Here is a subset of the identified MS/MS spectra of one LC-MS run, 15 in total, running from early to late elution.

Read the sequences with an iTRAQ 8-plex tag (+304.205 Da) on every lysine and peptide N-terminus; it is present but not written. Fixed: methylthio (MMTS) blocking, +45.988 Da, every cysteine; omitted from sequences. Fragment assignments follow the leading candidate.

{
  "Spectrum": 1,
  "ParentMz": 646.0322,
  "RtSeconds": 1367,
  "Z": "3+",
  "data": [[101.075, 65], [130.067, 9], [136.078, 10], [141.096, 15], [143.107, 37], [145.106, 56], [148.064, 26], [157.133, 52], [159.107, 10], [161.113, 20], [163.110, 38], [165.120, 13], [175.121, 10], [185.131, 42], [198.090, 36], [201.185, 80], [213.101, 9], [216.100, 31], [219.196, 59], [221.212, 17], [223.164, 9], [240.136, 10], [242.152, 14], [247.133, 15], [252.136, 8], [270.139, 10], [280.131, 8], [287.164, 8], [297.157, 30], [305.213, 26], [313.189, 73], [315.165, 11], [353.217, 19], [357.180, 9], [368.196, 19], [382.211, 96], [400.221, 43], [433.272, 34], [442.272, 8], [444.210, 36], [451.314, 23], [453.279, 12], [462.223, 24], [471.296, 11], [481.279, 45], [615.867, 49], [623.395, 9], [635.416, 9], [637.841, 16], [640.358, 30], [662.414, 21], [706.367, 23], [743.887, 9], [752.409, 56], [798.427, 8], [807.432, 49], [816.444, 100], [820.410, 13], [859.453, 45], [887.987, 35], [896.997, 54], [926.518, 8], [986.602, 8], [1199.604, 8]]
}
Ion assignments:
451.314	y1 +K
662.414	y3 +PN
615.867	y9++
752.409	y12++ +GTD
433.272	b1 +Q
706.367	b4 +GTD
820.410	b6 +GG
637.841	b10++
640.358	parent-NH3+++
305.213	tag ion
Candidate peptides:
1) QGTDGGIQGRPNK (probable)
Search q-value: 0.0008

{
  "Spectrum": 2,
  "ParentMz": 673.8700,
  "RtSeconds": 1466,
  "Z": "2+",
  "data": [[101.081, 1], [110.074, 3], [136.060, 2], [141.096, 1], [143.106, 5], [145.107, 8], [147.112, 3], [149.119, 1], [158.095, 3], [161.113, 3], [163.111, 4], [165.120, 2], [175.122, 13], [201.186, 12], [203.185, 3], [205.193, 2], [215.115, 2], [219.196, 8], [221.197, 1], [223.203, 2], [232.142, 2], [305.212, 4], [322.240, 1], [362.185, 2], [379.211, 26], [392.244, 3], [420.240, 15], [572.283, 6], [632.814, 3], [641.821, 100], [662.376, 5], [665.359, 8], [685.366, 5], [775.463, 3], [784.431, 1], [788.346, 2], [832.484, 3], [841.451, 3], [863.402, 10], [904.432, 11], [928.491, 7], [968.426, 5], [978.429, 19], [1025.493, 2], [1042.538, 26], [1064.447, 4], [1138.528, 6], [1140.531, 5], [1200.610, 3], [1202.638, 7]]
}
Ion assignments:
175.122	y1 +R
572.283	y5
685.366	y6 +I
784.431	y7 +V
841.451	y8 +G
928.491	y9 +S
662.376	b4
775.463	b5 +I
832.484	b6 +G
158.095	y1-NH3
665.359	parent-NH3++
305.212	tag ion
Candidate peptides:
1) NSGVIGPNER (confident)
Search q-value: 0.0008

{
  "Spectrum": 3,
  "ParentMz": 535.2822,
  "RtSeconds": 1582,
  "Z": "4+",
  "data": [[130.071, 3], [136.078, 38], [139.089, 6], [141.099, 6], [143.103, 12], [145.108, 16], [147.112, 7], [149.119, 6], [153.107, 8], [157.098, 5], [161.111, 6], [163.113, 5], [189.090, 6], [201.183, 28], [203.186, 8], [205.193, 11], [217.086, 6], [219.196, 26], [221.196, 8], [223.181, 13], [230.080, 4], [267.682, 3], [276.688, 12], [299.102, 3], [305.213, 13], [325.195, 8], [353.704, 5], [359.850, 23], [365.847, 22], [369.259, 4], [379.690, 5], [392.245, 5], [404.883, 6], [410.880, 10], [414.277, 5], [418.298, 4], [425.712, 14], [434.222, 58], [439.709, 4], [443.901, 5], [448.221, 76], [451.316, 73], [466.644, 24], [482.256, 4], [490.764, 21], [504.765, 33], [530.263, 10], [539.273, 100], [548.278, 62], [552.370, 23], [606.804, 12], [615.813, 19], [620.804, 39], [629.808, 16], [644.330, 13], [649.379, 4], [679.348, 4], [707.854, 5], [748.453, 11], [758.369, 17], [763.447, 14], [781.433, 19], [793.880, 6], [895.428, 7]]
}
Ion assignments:
451.316	y1 +K
552.370	y2 +T
276.688	y2++
781.433	y5 +GGD
392.245	b1 +S
644.330	b3 +HD
758.369	b4 +N
379.690	b4++
895.428	b5 +H
448.221	b5++
504.765	b6++ +L
548.278	b7++ +S
365.847	b7+++
629.808	b8++ +Y
679.348	b9++ +V
707.854	b10++ +G
793.880	b12++ +GD
267.682	y2-H2O++
649.379	y3-H2O
325.195	y3-H2O++
353.704	y4-H2O++
439.709	b5-NH3++
539.273	b7-H2O++
620.804	b8-H2O++
157.098	int VG
136.078	imm Y
305.213	tag ion
Candidate peptides:
1) SHDNHLSYVGGDTK (confident)
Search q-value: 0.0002

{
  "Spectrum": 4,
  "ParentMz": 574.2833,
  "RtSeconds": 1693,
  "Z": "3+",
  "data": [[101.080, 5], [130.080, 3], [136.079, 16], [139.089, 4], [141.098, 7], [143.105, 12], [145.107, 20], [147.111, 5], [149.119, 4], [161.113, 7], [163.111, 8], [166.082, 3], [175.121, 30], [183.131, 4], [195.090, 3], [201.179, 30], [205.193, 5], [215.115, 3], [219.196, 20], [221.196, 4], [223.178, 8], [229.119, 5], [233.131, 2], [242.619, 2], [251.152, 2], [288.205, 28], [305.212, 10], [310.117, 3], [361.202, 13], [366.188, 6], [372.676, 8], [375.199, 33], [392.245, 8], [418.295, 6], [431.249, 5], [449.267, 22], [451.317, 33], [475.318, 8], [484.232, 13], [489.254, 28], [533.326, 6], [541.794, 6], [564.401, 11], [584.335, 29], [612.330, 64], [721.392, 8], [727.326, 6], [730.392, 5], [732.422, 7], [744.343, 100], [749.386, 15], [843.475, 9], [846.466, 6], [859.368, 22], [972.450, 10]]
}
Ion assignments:
175.121	y1 +R
484.232	y4 +HGD
242.619	y4++
744.343	y6 +PY
372.676	y6++
859.368	y7 +D
972.450	y8 +I
392.245	b1 +S
449.267	b2 +G
612.330	b3 +Y
749.386	b4 +H
375.199	b4++
489.254	b6++ +ID
727.326	y6-NH3
431.249	b2-H2O
366.188	b4-H2O++
584.335	a3
721.392	a4
229.119	int ID
251.152	int HI
310.117	int HGD
305.212	tag ion
Candidate peptides:
1) SGYHIDPYHGDR (confident)
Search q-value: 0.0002

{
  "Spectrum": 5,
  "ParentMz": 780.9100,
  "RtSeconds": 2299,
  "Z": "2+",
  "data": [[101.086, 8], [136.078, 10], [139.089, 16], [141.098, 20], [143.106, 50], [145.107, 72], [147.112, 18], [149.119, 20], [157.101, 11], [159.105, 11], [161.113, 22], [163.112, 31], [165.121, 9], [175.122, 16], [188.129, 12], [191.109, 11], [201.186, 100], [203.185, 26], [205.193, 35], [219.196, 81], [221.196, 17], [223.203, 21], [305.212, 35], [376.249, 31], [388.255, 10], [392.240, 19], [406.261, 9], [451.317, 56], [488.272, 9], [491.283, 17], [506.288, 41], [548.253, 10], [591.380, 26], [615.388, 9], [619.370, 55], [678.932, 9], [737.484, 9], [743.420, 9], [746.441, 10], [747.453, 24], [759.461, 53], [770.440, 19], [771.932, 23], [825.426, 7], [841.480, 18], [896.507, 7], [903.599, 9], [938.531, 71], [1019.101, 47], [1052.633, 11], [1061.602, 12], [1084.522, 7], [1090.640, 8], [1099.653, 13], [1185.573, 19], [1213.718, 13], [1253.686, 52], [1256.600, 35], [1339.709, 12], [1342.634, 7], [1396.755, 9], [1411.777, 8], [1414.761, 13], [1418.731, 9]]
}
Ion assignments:
175.122	y1 +R
825.426	y7
1084.522	y9 +MQ
1185.573	y10 +T
376.249	b1 +A
305.212	tag ion
Candidate peptides:
1) ATMQAAEELHR (probable)
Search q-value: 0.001

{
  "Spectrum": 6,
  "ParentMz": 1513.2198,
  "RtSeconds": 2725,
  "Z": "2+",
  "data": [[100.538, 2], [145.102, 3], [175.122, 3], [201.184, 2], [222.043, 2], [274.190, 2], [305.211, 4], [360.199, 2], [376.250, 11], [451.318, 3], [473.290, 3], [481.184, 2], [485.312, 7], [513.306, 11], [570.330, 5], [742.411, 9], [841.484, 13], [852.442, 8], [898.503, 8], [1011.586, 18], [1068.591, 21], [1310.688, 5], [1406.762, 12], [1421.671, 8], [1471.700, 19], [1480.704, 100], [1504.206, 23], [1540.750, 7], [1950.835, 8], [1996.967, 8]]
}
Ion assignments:
175.122	y1 +R
360.199	y4 +GAG
473.290	y5 +L
852.442	y9
376.250	b1 +A
513.306	b2 +H
570.330	b3 +G
742.411	b5 +TA
841.484	b6 +V
898.503	b7 +G
1011.586	b8 +L
1310.688	b11 +PSD
1540.750	b13 +DD
485.312	a2
1504.206	parent-H2O++
305.211	tag ion
Candidate peptides:
1) AHGTAVGLPSDDDM[+15.9949]GNSEVGHNALGAGR (probable)
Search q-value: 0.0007

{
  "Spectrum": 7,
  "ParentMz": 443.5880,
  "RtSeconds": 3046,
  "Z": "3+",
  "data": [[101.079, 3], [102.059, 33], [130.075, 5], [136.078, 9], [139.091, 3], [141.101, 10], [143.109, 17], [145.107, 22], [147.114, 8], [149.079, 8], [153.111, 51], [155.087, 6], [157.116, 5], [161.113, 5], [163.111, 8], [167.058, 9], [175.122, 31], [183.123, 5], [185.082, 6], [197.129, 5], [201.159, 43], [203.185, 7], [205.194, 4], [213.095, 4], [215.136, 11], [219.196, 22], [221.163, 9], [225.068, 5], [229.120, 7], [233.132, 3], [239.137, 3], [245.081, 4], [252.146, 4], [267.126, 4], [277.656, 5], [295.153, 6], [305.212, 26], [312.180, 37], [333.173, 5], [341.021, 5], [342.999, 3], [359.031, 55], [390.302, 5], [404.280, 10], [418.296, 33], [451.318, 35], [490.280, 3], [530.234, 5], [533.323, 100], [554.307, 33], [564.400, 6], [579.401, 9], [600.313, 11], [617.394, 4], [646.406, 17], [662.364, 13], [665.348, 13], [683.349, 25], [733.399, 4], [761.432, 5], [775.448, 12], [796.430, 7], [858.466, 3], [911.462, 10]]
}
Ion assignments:
175.122	y1 +R
312.180	y2 +H
554.307	y4 +LE
277.656	y4++
683.349	y5 +E
796.430	y6 +L
911.462	y7 +D
418.296	b1 +I
533.323	b2 +D
646.406	b3 +L
775.448	b4 +E
295.153	y2-NH3
665.348	y5-H2O
333.173	y5-H2O++
390.302	a1
305.212	tag ion
Candidate peptides:
1) IDLELEHR (confident)
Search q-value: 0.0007

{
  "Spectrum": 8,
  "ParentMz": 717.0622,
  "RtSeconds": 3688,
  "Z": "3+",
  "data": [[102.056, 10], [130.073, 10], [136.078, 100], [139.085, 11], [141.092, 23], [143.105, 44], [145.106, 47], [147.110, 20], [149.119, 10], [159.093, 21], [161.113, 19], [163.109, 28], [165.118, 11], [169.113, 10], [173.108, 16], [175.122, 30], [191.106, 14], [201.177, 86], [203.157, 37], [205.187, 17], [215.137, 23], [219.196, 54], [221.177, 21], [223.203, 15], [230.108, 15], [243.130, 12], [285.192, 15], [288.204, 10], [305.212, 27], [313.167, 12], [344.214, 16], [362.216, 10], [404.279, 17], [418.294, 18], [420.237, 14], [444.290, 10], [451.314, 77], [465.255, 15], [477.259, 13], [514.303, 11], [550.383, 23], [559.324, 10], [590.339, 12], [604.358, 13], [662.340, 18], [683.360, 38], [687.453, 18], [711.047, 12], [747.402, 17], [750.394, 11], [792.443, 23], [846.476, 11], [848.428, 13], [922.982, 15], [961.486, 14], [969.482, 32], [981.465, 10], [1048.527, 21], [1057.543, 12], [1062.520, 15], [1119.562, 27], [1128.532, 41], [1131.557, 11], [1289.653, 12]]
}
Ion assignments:
451.314	y1 +K
550.383	y2 +V
687.453	y3 +H
444.290	y5++ +SL
559.324	y7++ +TE
477.259	b2 +GD
662.340	b4 +AN
961.486	b7 +LEG
792.443	y12-H2O++
711.047	parent-H2O+++
102.056	imm E
305.212	tag ion
Candidate peptides:
1) GDANLEGATESLHVK (confident)
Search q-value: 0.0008

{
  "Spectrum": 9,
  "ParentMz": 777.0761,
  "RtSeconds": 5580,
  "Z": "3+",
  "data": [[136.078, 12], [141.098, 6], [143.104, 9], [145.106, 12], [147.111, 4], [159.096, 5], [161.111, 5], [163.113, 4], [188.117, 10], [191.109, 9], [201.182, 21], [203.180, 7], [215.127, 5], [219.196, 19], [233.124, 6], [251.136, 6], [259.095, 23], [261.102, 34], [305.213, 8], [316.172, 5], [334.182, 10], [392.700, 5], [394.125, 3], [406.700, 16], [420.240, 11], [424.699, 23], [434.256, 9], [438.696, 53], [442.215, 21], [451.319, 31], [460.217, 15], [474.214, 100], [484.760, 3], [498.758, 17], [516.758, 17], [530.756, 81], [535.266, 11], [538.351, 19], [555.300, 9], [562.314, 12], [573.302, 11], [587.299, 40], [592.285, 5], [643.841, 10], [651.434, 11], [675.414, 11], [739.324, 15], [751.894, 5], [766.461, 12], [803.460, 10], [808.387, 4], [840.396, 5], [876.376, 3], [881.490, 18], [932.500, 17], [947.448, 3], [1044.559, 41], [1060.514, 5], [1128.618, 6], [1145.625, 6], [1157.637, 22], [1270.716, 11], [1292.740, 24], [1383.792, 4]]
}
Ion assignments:
451.319	y1 +K
538.351	y2 +S
651.434	y3 +L
766.461	y4 +D
881.490	y5 +D
1044.559	y6 +Y
1157.637	y7 +I
1270.716	y8 +I
420.240	b1 +D
394.125	int YDD
136.078	imm Y
305.213	tag ion
Candidate peptides:
1) DNGM[+15.9949]HALIIYDDLSK (probable)
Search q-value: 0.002

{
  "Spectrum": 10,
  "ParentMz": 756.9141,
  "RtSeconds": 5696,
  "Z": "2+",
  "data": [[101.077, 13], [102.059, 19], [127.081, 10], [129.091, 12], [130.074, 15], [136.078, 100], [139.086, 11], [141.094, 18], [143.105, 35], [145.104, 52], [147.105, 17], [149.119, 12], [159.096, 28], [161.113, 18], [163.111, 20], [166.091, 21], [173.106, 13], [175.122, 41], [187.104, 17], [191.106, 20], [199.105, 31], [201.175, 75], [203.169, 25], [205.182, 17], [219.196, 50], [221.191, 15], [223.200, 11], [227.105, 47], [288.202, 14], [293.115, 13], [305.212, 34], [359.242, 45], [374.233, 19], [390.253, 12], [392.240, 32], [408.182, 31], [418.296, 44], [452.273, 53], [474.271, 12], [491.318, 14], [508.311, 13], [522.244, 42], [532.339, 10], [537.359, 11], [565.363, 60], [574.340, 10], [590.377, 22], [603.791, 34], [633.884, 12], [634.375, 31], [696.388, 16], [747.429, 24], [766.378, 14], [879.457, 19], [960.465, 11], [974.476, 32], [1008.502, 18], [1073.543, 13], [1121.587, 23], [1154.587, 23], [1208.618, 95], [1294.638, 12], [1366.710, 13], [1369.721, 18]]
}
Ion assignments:
175.122	y1 +R
359.242	y3 +IA
474.271	y4 +D
766.378	y6 +YE
879.457	y7 +I
1008.502	y8 +E
1121.587	y9 +I
392.240	b1 +S
634.375	b3 +IE
1154.587	b7
136.078	imm Y
305.212	tag ion
Candidate peptides:
1) SIEIYEDIAR (confident)
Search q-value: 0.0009 | Protein match: Alpha-soluble NSF attachment protein (LLUT_LOCUS16841, A0AAV1X3J9) | Residues: 171-180

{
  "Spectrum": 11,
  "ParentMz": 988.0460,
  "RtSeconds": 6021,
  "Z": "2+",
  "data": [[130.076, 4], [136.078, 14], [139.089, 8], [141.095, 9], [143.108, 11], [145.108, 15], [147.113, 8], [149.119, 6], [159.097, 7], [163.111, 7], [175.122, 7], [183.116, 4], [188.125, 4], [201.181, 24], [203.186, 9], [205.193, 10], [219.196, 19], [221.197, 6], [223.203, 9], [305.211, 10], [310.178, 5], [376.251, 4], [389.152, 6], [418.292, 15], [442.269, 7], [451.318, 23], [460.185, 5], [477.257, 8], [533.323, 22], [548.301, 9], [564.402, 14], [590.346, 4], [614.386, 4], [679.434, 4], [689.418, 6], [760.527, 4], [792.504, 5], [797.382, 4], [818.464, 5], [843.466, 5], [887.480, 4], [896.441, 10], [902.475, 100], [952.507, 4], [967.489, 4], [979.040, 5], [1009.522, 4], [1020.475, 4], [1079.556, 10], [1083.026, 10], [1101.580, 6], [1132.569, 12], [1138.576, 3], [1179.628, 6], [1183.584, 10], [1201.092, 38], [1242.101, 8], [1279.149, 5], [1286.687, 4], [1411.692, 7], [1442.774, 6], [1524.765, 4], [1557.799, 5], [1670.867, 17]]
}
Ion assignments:
451.318	y1 +K
564.402	y2 +L
679.434	y3 +D
792.504	y4 +I
1286.687	y8
1442.774	y10 +GV
1557.799	y11 +D
418.292	b1 +L
533.323	b2 +D
590.346	b3 +G
689.418	b4 +V
818.464	b5 +E
1183.584	b8 +SYD
1411.692	b10 +ID
1524.765	b11 +L
887.480	b6-H2O
979.040	parent-H2O++
136.078	imm Y
305.211	tag ion
Candidate peptides:
1) LDGVESYDIDLK (confident)
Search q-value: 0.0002

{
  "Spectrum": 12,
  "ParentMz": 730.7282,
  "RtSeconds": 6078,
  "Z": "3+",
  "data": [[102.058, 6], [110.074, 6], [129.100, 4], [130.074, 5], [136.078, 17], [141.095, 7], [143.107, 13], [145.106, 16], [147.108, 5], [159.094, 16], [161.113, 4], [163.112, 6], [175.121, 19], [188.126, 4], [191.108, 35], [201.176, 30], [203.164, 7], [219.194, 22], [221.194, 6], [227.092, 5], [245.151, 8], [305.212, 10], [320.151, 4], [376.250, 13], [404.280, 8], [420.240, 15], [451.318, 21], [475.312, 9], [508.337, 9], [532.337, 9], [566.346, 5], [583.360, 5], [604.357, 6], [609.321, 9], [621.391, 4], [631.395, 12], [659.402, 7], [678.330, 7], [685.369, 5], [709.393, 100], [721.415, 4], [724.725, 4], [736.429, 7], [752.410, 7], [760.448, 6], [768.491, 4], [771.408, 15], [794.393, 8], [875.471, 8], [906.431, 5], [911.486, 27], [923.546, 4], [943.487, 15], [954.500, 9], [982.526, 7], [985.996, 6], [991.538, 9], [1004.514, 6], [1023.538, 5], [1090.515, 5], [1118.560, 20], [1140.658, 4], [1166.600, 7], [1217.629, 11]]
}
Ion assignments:
175.121	y1 +R
376.250	b1 +A
475.312	b2 +V
604.357	b3 +E
583.360	b5++ +KE
721.415	b7++ +FE
685.369	y6-CH4SO
1090.515	y9-CH4SO
709.393	parent-CH4SO+++
724.725	parent-H2O+++
305.212	tag ion
Candidate peptides:
1) AVEKEFEM[+15.9949]ALQDR (probable)
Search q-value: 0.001

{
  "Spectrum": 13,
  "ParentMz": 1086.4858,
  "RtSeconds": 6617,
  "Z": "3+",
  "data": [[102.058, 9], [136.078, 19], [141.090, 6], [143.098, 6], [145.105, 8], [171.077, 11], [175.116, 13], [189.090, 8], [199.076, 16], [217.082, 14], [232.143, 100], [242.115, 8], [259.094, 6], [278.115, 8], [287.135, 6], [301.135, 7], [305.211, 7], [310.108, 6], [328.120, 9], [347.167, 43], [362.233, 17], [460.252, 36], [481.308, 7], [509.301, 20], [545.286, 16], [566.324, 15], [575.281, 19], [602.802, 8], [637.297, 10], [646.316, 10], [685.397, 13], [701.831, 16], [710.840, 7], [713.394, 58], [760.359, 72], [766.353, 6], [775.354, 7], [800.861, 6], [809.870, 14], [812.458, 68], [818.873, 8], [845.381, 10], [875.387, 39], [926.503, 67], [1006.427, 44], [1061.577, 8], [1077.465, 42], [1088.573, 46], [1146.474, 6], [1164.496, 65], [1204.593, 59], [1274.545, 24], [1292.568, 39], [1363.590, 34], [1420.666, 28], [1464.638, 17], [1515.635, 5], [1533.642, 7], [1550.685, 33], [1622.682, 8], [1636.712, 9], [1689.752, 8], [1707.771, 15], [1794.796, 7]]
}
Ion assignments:
175.116	y1 +R
232.143	y2 +G
362.233	b1 +G
509.301	b2 +F
566.324	b3 +G
713.394	b4 +F
812.458	b5 +V
926.503	b6 +N
1204.593	b8 +YD
1420.666	b10 +SE
481.308	a2
685.397	a4
287.135	int AQS
136.078	imm Y
305.211	tag ion
Candidate peptides:
1) GFGFVNYDSEEAASTAQSAM[+15.9949]DGQDLNGR (probable)
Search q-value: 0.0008 | Protein match: RRM domain-containing protein (LLUT_LOCUS29101, A0AAV1Y205) | Residues: 75-102

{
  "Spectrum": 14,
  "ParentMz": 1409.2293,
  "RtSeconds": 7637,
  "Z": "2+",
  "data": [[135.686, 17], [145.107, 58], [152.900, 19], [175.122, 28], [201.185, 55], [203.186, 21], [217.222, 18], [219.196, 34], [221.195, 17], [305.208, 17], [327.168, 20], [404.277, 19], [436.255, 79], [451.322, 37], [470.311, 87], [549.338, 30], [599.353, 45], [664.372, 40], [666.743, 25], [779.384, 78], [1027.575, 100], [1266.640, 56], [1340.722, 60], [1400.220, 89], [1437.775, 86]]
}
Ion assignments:
175.122	y1 +R
470.311	y4 +PVV
599.353	y5 +E
1027.575	y9
1340.722	y12 +VVD
1437.775	y13 +P
436.255	b1 +M
549.338	b2 +L
664.372	b3 +D
779.384	b4 +D
1266.640	b9
1400.220	parent-H2O++
Candidate peptides:
1) MLDDGSLTENPVVDEVTVEPVVR (confident)
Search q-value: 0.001 | Protein match: Actin-related protein 7 (LLUT_LOCUS27245, A0AAV1XWJ8) | Residues: 35-57

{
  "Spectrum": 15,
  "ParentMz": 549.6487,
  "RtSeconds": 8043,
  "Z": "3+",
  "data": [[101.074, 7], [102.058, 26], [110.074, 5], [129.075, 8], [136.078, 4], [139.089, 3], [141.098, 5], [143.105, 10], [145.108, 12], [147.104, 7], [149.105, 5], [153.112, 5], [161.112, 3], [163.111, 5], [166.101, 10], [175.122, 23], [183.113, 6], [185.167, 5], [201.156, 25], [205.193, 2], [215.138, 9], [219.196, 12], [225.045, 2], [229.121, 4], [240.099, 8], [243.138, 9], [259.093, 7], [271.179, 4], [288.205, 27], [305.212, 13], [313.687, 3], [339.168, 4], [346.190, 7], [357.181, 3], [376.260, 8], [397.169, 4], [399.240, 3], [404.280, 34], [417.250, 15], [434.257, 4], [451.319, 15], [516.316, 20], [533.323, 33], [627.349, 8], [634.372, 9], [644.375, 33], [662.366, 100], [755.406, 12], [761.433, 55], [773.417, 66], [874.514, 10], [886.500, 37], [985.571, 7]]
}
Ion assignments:
175.122	y1 +R
288.205	y2 +I
417.250	y3 +E
516.316	y4 +V
644.375	y5 +Q
773.417	y6 +E
886.500	y7 +I
985.571	y8 +V
404.280	b1 +V
533.323	b2 +E
662.366	b3 +E
761.433	b4 +V
874.514	b5 +I
271.179	y2-NH3
399.240	y3-H2O
627.349	y5-NH3
313.687	y5-H2O++
755.406	y6-H2O
634.372	a3
229.121	int EV
259.093	int EE
339.168	int EQV-H2O
357.181	int EQV
305.212	tag ion
Candidate peptides:
1) VEEVIEQVEIR (confident)
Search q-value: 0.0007

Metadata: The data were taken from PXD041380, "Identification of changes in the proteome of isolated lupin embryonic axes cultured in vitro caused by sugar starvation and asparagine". Species in the dataset: Lupinus albus and Lupinus mutabilis. Experimental condition: material: embryonic axes; time: 96 h in vitro culture; medium: Heller medium. The digesting enzyme was trypsin. MS instrument: Q Exactive.